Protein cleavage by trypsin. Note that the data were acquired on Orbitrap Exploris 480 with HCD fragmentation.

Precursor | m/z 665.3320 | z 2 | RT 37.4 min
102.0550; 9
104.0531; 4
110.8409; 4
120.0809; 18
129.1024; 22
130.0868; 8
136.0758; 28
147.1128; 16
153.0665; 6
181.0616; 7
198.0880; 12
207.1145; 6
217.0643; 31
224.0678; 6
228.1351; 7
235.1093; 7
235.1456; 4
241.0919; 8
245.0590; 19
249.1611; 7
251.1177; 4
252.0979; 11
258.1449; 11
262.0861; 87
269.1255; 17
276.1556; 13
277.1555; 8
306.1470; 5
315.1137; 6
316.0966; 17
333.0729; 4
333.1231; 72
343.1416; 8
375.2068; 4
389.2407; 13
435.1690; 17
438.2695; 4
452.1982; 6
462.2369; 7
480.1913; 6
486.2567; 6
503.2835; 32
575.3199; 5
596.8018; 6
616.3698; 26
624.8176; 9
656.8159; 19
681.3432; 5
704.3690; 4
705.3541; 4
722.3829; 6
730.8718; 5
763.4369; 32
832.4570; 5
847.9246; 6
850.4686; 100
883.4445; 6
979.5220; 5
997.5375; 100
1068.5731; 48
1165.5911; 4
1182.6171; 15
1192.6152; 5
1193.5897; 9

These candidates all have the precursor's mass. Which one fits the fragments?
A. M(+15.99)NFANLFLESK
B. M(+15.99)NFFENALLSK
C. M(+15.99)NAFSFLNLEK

The peptide is M(+15.99)NAFSFLNLEK (C).

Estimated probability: 99%
Annotation:
102.0550 → Imm-E
104.0531 → Imm-M
120.0809 → Imm-F
129.1024 → y1-H2O
130.0868 → y1-NH3
147.1128 → y1
198.0880 → b2-CH4SO
207.1145 → int. FS-CO
228.1351 → int. LN
235.1093 → int. FS
245.0590 → b2-NH3
258.1449 → y2-H2O
262.0861 → b2
269.1255 → b3-CH4SO
276.1556 → y2
306.1470 → int. AFS
315.1137 → b3-H2O
316.0966 → b3-NH3
333.1231 → b3
389.2407 → y3
452.1982 → a4
462.2369 → int. SFLN
480.1913 → b4
486.2567 → y4-NH3
503.2835 → y4
616.3698 → y5
656.8159 → precursor-NH3++
763.4369 → y6
832.4570 → y7-H2O
850.4686 → y7
979.5220 → y8-H2O
997.5375 → y8
1068.5731 → y9
1165.5911 → y10-NH3
1182.6171 → y10